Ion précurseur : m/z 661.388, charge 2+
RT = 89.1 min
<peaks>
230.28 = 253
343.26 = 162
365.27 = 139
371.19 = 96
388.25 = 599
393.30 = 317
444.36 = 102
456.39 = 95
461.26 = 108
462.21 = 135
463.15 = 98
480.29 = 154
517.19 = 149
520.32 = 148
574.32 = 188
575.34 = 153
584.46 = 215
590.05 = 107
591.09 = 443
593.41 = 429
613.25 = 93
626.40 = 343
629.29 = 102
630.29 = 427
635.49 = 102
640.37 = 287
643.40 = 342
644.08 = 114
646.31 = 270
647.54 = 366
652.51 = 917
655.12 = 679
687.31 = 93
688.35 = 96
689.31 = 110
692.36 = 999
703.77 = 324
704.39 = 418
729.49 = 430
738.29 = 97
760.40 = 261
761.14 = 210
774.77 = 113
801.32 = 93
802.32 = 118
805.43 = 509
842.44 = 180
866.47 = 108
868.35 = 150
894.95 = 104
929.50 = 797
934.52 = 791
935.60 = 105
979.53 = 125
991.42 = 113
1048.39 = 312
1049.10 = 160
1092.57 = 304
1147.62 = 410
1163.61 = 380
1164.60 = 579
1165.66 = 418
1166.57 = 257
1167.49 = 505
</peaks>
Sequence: [+229.1629]-YSLVLENVR, probability 0.99
Mods: a TMT 6/10/11-plex tag on the N-terminus | Matched intensity: 43% | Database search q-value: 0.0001 | Protein: VPS10 domain-containing receptor SorCS2 (Sorcs2, Q9EPR5) | Species: Mus musculus
Labelled peaks: 365.27 (a1 or y6^2+), 371.19 (y3-NH3), 388.25 (y3), 393.30 (b1), 462.21 (b2-H2O), 480.29 (b2), 517.19 (y4), 593.41 (b3), 613.25 (y5-NH3), 630.29 (y5), 652.51 (precursor-H2O^2+), 692.36 (b4), 729.49 (y6), 805.43 (b5), 842.44 (y7), 929.50 (y8), 934.52 (b6), 935.60 (b6 M+1), 1147.62 (b8)

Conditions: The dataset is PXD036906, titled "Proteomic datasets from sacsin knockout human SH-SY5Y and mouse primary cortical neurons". Biological source: Mus musculus. Digestion of the proteins employed trypsin. For these spectra the fragmentation method was CID. Fragments were measured at unit resolution, so match them within 0.5 m/z.